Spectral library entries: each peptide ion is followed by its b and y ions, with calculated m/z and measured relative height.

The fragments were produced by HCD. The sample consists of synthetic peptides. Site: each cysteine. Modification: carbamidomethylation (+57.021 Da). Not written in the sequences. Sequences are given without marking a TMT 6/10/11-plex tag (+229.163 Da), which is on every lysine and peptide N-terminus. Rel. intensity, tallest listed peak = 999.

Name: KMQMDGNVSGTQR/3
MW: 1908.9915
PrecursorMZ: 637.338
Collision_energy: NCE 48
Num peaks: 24
175.119 999 y(1)+
294.218 320 b(1)++
303.178 140 y(2)+
359.738 230 b(2)++
404.225 40 y(3)+
423.767 350 b(3)++
461.247 140 y(4)+
489.287 100 b(4)++
546.801 470 b(5)++
548.279 210 y(5)+
575.312 230 b(6)++
587.428 120 b(1)+
632.333 380 b(7)++
647.347 80 y(6)+
681.867 20 b(8)++
718.469 30 b(2)+
761.390 30 y(7)+
818.411 420 y(8)+
846.527 30 b(3)+
933.438 70 y(9)+
1064.479 40 y(10)+
1092.595 20 b(5)+
1149.616 10 b(6)+
1323.578 20 y(12)+

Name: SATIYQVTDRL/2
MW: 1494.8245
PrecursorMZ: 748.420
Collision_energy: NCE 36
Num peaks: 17
132.102 20 y(1)+
288.203 999 y(2)+
317.202 330 b(1)+
388.239 250 b(2)+
403.230 50 y(3)+
489.287 460 b(3)+
504.278 80 y(4)+
602.371 589 b(4)+
682.872 20 b(10)++
731.405 50 y(6)+
765.434 230 b(5)+
893.493 200 b(6)+
992.561 50 b(7)+
1007.552 40 y(8)+
1108.600 30 y(9)+
1179.637 40 y(10)+
1208.636 60 b(9)+

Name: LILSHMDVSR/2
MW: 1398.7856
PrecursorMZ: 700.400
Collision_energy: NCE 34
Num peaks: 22
175.119 629 y(1)+
262.151 80 y(2)+
343.254 639 b(1)+
361.219 999 y(3)+
397.260 130 b(5)++
456.338 450 b(2)+
462.781 70 b(6)++
476.246 70 y(4)+
520.294 719 b(7)++
569.422 240 b(3)+
569.828 140 b(8)++
607.287 60 y(5)+
613.344 100 b(9)++
656.454 180 b(4)+
744.346 120 y(6)+
793.513 110 b(5)+
831.378 310 y(7)+
924.554 60 b(6)+
944.462 420 y(8)+
1039.581 490 b(7)+
1057.546 470 y(9)+
1138.649 80 b(8)+

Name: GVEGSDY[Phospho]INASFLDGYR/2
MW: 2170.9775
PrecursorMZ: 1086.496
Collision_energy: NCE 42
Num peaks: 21
175.119 390 y(1)+
287.192 320 b(1)+
338.182 30 y(2)+
386.260 190 b(2)+
395.204 999 y(3)+
510.231 50 y(4)+
515.303 170 b(3)+
572.324 70 b(4)+
623.315 30 y(5)+
659.356 50 b(5)+
770.383 30 y(6)+
774.383 320 b(6)+
857.415 30 y(7)+
928.452 50 y(8)+
1017.413 90 b(7)+
1042.495 30 y(9)+
1130.497 20 b(8)+
1155.579 10 y(10)+
1244.540 20 b(9)+
1315.577 10 b(10)+
1398.609 30 y(11)+

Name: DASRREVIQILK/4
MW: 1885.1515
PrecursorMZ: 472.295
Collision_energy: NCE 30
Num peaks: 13
315.509 182 b(6)+++
345.197 454 b(1)+
376.276 818 y(1)+
386.226 91 b(8)+++
428.912 999 b(9)+++
466.607 545 b(10)+++
489.360 908 y(2)+
504.302 182 b(11)+++
514.661 908 y(11)+++
578.835 91 b(8)++
602.444 272 y(3)+
642.865 363 b(9)++
699.407 91 b(10)++